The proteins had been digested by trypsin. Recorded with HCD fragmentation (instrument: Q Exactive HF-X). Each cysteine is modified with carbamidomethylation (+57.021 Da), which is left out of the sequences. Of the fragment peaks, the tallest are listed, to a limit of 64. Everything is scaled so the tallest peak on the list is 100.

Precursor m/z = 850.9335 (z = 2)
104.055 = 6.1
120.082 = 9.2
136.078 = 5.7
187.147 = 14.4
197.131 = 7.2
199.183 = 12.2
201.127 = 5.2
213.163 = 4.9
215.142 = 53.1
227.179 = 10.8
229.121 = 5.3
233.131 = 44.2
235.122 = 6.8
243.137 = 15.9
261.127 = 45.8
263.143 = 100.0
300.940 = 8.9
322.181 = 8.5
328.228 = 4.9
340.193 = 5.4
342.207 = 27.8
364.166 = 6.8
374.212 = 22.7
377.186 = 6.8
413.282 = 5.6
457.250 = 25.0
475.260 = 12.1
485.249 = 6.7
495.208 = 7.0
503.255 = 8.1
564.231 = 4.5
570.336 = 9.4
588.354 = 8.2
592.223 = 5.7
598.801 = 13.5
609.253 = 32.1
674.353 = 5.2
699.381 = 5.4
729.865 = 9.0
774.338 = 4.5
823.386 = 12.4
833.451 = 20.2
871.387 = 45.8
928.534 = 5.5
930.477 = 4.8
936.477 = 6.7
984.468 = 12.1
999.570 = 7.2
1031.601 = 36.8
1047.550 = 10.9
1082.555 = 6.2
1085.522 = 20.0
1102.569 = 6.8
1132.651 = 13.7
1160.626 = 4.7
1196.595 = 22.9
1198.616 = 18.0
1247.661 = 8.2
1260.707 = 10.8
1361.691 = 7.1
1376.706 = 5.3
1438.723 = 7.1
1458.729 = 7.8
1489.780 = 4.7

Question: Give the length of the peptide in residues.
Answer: Residue count: 14.

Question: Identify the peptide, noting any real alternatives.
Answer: ELPYLTLPHEMNPF - 99%

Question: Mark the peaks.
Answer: immonium M 104.055 | immonium F 120.082 | immonium Y 136.078 | a2 215.142 | b2 243.137 | y2 263.143 | b3-H2O 322.181 | int(LTL) 328.228 | b3 340.193 | int(PHE) 364.166 | int(LPY) 374.212 | y3 377.186 | a4 475.260 | b4-H2O 485.249 | int(PHEM) 495.208 | b4 503.255 | int(PHEMN) 609.253 | b6-H2O 699.381 | y12(2+) 729.865 | y6 774.338 | y7 871.387 | y8 984.468 | y9 1085.522 | y10 1198.616 | y11 1361.691 | b12 1438.723 | y12 1458.729

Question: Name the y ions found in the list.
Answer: y2, y3, y6, y7, y8, y9, y10, y11 and y12.

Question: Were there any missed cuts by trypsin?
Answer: No, none.

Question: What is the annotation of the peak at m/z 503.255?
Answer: The peak at m/z 503.255 is the ion b4, which here means the first 4 residues (ELPY), charge 1+.

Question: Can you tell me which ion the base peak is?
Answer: That peak, m/z 263.143, is y2: the last 2 residues (PF), charge 1+.